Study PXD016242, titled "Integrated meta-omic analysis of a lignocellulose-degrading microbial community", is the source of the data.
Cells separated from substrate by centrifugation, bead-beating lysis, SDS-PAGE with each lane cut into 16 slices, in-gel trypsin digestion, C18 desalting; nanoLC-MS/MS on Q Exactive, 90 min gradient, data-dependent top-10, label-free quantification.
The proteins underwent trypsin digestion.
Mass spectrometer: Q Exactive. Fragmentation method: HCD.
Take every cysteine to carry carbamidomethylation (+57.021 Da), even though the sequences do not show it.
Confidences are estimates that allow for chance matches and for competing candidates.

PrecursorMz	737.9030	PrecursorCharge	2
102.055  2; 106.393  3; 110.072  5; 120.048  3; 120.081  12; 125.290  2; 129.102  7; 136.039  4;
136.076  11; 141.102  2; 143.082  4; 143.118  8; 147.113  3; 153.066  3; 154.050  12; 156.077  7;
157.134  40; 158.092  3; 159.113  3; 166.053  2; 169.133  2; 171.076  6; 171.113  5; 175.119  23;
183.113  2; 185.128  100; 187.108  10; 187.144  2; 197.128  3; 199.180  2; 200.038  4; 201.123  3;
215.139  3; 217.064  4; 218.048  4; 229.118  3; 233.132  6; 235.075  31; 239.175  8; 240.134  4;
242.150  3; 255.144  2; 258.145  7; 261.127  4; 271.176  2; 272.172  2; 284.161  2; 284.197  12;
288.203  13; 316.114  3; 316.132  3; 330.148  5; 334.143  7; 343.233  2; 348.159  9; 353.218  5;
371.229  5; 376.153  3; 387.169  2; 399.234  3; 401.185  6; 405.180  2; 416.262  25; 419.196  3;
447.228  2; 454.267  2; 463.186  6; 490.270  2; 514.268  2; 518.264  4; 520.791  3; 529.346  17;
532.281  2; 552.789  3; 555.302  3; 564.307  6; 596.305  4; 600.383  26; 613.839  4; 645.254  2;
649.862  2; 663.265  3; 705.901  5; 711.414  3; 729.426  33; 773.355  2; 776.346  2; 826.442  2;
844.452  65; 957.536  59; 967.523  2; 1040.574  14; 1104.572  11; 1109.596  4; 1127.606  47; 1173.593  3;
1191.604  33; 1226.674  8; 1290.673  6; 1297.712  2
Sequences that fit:
#1 LAVSM[Oxidation]LDEAIQLR: very high
PTMs: oxidation on M5
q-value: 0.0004
Observed mass: 1473.791 Da
Order not fixed by the main ion series: L1-A2
Identified fragments: y1 at 175.119, y2 at 288.203, y3 at 416.262, y4 at 529.346, y5 at 600.383, y6 at 729.426, y7 at 844.452, y8 at 957.536, y9 at 1104.572, y9(2+) at 552.789, y10 at 1191.604, y10(2+) at 596.305, y11 at 1290.673, b2 at 185.128, b3 at 284.197, b4 at 371.229, b5 at 518.264, y1-NH3 at 158.092, y2-NH3 at 271.176, y3-NH3 at 399.234, y6-H2O at 711.414, y7-H2O at 826.442, y9-CH4SO at 1040.574, y9-CH4SO(2+) at 520.791, y10-CH4SO at 1127.606, y10-H2O at 1173.593, y10-CH4SO(2+) at 564.307, y11-CH4SO at 1226.674, y12-CH4SO at 1297.712, b4-H2O at 353.218, b5-CH4SO at 454.267, a2 at 157.134, a4 at 343.233, a5 at 490.270, p-CH4SO(2+) at 705.901, int(AV-CO) at 143.118, int(VS-CO) at 159.113, int(AV) at 171.113, int(VS) at 187.108, int(LD-CO) at 201.123, int(SM[Oxidation]-H2O) at 217.064, int(LD) at 229.118, int(M[Oxidation]L-CO) at 233.132, int(SM[Oxidation]) at 235.075, int(AVS-H2O) at 240.134, int(IQ) at 242.150, int(AVS) at 258.145, int(M[Oxidation]L) at 261.127, int(DEA) at 316.114, int(VSM[Oxidation]-H2O) at 316.132, int(SM[Oxidation]L-H2O) at 330.148, int(VSM[Oxidation]) at 334.143, int(SM[Oxidation]L) at 348.159, int(M[Oxidation]LD) at 376.153, int(AVSM[Oxidation]) at 405.180, int(VSM[Oxidation]L) at 447.228, int(SM[Oxidation]LD) at 463.186, Imm-E at 102.055